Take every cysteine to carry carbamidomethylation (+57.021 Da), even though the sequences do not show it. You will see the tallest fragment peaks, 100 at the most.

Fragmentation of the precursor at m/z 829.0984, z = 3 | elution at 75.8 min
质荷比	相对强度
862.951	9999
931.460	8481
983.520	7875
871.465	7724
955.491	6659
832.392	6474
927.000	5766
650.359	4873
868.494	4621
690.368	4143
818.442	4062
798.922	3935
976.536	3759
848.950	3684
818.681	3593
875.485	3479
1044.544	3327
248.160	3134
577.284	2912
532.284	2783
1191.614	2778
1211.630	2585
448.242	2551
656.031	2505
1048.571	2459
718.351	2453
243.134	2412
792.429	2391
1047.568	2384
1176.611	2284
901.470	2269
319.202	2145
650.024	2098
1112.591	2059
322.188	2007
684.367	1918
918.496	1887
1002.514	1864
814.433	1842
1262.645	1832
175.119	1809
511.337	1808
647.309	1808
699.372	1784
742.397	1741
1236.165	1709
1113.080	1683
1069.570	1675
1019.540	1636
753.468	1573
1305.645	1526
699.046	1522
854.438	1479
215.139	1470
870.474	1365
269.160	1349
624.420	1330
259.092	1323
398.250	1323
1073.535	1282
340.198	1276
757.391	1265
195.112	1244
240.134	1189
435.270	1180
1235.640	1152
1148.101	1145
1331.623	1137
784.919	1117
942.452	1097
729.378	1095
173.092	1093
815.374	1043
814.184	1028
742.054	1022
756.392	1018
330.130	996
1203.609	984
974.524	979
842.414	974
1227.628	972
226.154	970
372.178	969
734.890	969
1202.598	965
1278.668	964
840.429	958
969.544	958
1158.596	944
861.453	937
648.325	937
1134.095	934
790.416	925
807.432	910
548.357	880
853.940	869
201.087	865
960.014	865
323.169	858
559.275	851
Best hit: IAHLLDEYPK(carb)AFIVNADNVGSR
Reliability: 0.90
Modified residues: carbamylation on K10
Molecular formula: C111H173N31O34
Theoretical neutral mass: 2484.2761 Da
Backbone bonds with an ion: 14 of 21
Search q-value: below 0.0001
Protein's organism: Dreissena polymorpha
Residues the ladder does not order: I1-H3, D6-E7, P9-K10, N18-S21
Annotation:
| m/z | ion |
|---|---|
| 931.460 | y9 |
| 955.491 | b8 |
| 832.392 | y8 |
| 818.442 | b14-H2O²⁺ |
| 1044.544 | y10 |
| 532.284 | y5 |
| 1191.614 | y11 |
| 718.351 | y7 |
| 792.429 | b7 |
| 322.188 | b3 |
| 1262.645 | y12 |
| 175.119 | y1 |
| 647.309 | y6 |
| 340.198 | PK(carb)A internal |
| 757.391 | y14-NH3²⁺ |
| 435.270 | b4 |
| 548.357 | b5 |

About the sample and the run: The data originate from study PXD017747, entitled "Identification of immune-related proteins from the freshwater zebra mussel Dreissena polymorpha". The origin of the sample is Dreissena polymorpha. Proteins were subjected to digestion with trypsin. MS used: Q Exactive HF.